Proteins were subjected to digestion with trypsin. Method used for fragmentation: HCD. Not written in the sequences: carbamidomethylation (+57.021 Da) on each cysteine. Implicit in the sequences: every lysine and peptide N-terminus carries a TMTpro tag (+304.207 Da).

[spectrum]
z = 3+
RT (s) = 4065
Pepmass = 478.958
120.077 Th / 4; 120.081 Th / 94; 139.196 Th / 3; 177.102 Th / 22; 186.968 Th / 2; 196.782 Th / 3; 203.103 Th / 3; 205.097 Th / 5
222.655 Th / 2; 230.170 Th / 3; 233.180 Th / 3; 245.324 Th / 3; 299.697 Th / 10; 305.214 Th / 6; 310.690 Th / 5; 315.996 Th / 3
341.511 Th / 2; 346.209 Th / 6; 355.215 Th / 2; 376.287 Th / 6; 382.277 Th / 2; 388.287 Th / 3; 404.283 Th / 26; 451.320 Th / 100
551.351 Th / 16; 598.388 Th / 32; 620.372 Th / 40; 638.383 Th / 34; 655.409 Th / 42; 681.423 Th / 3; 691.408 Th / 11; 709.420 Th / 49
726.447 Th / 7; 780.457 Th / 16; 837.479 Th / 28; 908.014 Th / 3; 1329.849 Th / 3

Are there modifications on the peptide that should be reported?
No, there is none to report.

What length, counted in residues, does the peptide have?
Its length is 8 residues.

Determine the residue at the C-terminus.
Lysine [K].

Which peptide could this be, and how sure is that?
VFSAAGFK
Estimated confidence: very high
Runners-up: none found

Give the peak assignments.
m/z 451.320: y1
m/z 598.388: y2
m/z 299.697: y2^2
m/z 655.409: y3
m/z 726.447: y4
m/z 404.283: b1
m/z 551.351: b2
m/z 638.383: b3
m/z 709.420: b4
m/z 780.457: b5
m/z 837.479: b6
m/z 355.215: y4-NH3^2
m/z 620.372: b3-H2O
m/z 691.408: b4-H2O
m/z 376.287: a1
m/z 681.423: a4
m/z 177.102: int GF-CO
m/z 205.097: int GF
m/z 120.081: F immonium
m/z 305.214: tag ion

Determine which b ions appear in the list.
b1, b2, b3, b4, b5 and b6.

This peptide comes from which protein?
Aspartate aminotransferase, cytoplasmic (Got1, P05201), residues 147 to 154.

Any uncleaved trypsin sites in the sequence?
Count: 0.

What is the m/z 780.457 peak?
Identity of m/z 780.457: b5 - the first 5 residues (VFSAA), charge 1+.